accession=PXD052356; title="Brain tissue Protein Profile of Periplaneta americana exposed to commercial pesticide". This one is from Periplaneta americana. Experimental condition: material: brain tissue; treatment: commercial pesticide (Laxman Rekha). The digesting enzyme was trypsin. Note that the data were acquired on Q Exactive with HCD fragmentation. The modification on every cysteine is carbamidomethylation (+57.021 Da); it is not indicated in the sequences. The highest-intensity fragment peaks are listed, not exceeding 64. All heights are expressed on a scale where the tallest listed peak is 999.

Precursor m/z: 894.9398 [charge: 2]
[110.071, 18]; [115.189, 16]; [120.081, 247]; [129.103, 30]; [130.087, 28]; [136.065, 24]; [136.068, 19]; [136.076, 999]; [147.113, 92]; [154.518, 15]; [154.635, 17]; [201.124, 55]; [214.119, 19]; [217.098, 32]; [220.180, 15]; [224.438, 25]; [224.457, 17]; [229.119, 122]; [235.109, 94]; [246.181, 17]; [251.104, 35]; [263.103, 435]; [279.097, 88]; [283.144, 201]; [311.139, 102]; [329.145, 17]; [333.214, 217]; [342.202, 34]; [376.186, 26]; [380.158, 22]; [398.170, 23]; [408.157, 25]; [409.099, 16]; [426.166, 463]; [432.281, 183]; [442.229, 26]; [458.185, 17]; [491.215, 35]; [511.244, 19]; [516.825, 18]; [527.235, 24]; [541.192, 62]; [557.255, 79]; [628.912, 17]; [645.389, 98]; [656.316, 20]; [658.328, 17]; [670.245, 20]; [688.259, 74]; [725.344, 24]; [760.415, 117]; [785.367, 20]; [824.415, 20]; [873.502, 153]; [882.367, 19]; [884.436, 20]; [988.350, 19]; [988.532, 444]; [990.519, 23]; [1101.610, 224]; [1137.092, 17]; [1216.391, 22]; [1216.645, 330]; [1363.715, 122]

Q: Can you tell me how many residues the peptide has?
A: 15 amino acid residues.

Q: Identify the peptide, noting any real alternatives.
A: FDYFDIDLDNVVSVK (confidence 99%)

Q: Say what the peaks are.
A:
- y1, 147.113
- y2, 246.181
- y3, 333.214
- y4, 432.281
- y6, 645.389
- y7, 760.415
- y8, 873.502
- y9, 988.532
- y10, 1101.610
- y11, 1216.645
- y12, 1363.715
- b2, 263.103
- b3, 426.166
- b5, 688.259
- y1-18, 129.103
- y1-17, 130.087
- b3-18, 408.157
- b5-18, 670.245
- a2, 235.109
- a3, 398.170
- int DI-28, 201.124
- int NV, 214.119
- int DI, 229.119
- int DY-28, 251.104
- int DY, 279.097
- int YF-28, 283.144
- int YF, 311.139
- int DNV, 329.145
- int IDL, 342.202
- int FDI, 376.186
- int LDNV, 442.229
- int DLDN, 458.185
- int FDID, 491.215
- int DYFD, 541.192
- imm. F, 120.081
- imm. Y, 136.076

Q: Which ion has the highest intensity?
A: The peak at m/z 136.076 belongs to imm. Y, i.e. the immonium ion of tyrosine.

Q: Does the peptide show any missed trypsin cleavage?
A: Zero.